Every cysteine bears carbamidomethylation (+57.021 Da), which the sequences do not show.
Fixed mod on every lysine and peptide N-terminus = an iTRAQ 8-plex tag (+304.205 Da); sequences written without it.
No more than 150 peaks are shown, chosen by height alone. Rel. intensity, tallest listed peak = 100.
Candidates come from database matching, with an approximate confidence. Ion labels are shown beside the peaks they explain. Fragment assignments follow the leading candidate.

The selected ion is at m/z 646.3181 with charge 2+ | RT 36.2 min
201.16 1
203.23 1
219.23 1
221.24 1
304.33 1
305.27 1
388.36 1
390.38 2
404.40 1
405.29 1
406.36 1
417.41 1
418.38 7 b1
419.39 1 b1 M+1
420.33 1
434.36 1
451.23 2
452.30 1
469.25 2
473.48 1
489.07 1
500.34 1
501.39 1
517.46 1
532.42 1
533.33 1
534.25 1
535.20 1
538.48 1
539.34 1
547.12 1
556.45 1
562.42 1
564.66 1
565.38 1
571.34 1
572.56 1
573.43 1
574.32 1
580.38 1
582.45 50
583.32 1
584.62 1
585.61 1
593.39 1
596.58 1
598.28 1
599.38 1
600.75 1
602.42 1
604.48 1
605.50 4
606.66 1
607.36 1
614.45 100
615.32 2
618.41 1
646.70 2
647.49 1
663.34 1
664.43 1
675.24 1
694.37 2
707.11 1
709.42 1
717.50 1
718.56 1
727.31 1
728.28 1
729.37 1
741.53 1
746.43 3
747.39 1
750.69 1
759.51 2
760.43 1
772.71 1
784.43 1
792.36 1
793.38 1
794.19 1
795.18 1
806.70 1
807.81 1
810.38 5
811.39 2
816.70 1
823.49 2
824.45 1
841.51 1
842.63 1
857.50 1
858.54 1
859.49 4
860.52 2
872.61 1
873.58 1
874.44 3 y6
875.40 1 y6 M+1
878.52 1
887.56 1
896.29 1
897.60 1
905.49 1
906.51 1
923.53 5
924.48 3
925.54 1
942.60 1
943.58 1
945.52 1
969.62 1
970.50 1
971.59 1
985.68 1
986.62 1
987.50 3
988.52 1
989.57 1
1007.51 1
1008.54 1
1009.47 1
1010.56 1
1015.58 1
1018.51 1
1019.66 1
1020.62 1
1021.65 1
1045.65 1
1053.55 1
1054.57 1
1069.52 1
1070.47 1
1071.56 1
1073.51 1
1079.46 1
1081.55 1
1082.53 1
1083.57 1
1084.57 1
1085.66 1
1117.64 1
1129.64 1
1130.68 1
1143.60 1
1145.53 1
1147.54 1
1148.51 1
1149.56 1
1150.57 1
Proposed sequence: IM(ox)EEFM(ox)R, 0.90
Mods: oxidation on M2 and oxidation on M6
Molecular formula: C48[13C]7H90N13[15N]O17S2
Calculated monoisotopic mass: 1290.6255 Da
Precursor mass error: -3.0 ppm
Matched intensity: 4%
Bond coverage: 1 of 6
From protein: Outer kinetochore KNL1 complex subunit ZWINT (Zwint, Q8VIL3)
Neutral mass: 1290.622 Da
Residues the ladder does not order: M2-R7

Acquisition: Source organism: Rattus rattus. Conditions of this sample: material: INS-1E insulinoma cells; strain: INS-1E. Proteolytic enzyme: trypsin. MS2 spectra: CID, acquired on LTQ Orbitrap Velos. Fragment masses are of low resolution, good to about 0.5 m/z.